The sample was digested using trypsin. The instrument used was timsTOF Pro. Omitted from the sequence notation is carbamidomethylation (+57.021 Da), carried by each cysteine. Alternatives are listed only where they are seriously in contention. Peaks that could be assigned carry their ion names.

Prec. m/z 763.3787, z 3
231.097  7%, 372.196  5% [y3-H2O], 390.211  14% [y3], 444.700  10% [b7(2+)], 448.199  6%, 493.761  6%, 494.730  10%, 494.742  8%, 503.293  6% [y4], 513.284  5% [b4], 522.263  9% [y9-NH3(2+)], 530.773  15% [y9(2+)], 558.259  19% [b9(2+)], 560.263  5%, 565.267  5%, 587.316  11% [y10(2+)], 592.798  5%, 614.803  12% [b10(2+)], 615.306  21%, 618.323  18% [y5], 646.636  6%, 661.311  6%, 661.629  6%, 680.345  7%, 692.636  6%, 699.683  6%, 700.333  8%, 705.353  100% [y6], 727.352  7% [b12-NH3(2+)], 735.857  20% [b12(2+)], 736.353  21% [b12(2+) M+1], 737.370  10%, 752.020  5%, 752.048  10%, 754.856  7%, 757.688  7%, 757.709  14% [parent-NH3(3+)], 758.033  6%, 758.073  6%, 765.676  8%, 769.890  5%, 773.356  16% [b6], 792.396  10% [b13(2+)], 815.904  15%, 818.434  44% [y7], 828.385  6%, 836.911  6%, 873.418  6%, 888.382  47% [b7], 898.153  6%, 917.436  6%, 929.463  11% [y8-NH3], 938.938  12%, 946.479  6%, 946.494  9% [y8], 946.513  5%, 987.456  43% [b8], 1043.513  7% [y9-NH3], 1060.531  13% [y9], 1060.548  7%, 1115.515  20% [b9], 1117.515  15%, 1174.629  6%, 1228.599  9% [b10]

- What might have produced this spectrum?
  - RLQDEMDVQLNQISDLNTR - almost certain, 99%

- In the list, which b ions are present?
  b4, b6, b7, b8, b9, b10, b12 and b13.

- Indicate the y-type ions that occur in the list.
  y3, y4, y5, y6, y7, y8, y9 and y10.